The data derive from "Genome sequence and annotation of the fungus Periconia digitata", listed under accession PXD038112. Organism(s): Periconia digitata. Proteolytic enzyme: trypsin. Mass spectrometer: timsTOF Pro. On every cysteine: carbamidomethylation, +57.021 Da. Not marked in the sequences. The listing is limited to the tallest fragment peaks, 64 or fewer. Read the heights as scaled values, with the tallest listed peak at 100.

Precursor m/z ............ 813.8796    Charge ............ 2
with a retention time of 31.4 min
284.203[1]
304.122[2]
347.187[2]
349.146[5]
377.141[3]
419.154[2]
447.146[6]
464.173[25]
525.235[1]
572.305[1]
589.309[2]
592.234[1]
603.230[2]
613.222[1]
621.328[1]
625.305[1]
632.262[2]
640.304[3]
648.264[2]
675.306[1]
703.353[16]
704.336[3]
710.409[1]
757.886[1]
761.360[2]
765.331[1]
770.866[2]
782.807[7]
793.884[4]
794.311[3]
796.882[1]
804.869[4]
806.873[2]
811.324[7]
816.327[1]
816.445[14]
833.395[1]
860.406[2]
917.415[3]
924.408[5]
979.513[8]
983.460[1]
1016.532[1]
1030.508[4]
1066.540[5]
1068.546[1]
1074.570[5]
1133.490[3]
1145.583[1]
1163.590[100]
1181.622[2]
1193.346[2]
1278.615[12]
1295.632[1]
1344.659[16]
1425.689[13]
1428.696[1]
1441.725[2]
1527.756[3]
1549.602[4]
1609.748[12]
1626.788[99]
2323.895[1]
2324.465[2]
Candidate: SNFDPSYINELAEK
Confidence: confident
Close rivals: n/a
Mods: none
Elemental formula: C72H107N17O26
Calculated monoisotopic mass: 1625.7573 Da
Mass error: -7.8 ppm
Bond coverage: 9 of 13
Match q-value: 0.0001
Taxon: Periconia digitata
Measured neutral mass: 1625.745 Da
Cleavage: one end was not made by the enzyme
Fragment ions: 347.187 is y3 | 589.309 is y5 | 703.353 is y6 | 816.445 is y7 | 979.513 is y8 | 1066.540 is y9 | 1163.590 is y10 | 1278.615 is y11 | 1425.689 is y12 | 349.146 is b3 | 464.173 is b4 | 648.264 is b6 | 811.324 is b7 | 924.408 is b8 | 1145.583 is y10-18 | 704.336 is y12-18^2+ | 761.360 is y13-18^2+ | 447.146 is b4-17 | 794.311 is b7-17 | 804.869 is precursor-18^2+